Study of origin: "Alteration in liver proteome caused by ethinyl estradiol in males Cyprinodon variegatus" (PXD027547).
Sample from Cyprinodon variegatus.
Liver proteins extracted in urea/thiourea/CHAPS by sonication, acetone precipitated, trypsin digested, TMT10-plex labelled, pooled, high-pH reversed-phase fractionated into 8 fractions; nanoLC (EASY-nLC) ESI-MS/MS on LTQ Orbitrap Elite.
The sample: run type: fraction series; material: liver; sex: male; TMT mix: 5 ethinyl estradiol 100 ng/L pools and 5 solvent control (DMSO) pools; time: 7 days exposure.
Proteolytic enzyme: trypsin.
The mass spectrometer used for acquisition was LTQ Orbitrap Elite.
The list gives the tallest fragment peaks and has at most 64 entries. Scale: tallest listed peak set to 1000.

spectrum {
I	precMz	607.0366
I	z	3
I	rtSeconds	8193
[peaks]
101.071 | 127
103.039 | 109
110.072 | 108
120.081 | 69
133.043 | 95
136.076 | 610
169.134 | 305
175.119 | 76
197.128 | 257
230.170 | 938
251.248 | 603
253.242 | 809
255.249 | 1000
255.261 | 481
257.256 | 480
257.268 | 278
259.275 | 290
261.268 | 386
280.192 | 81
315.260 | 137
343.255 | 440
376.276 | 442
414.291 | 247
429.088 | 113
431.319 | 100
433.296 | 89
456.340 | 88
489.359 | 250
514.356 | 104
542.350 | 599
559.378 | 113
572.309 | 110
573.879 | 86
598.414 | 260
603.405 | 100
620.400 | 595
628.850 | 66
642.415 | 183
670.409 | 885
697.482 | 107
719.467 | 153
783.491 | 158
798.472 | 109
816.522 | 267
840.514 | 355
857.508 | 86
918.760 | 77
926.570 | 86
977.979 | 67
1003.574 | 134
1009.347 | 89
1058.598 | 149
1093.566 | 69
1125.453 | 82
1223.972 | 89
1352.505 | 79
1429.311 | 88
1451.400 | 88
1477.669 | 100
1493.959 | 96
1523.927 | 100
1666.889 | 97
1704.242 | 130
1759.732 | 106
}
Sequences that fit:
- [TMT6plex]-IAQQIGYPVMIK[TMT6plex] (99%)
Calculated monoisotopic mass: 1818.0843 Da | Explained intensity: 44% | Measured neutral mass: 1818.088 Da | Residues the ladder does not order: none
What each peak is:
376.276 y1 +K[TMT6plex]
489.359 y2 +I
620.400 y3 +M
719.467 y4 +V
816.522 y5 +P
343.255 b1 +[TMT6plex]-I
414.291 b2 +A
542.350 b3 +Q
670.409 b4 +Q
783.491 b5 +I
840.514 b6 +G
1003.574 b7 +Y
315.260 a1
514.356 a3
642.415 a4
101.071 immonium Q
136.076 immonium Y
230.170 cleaved tag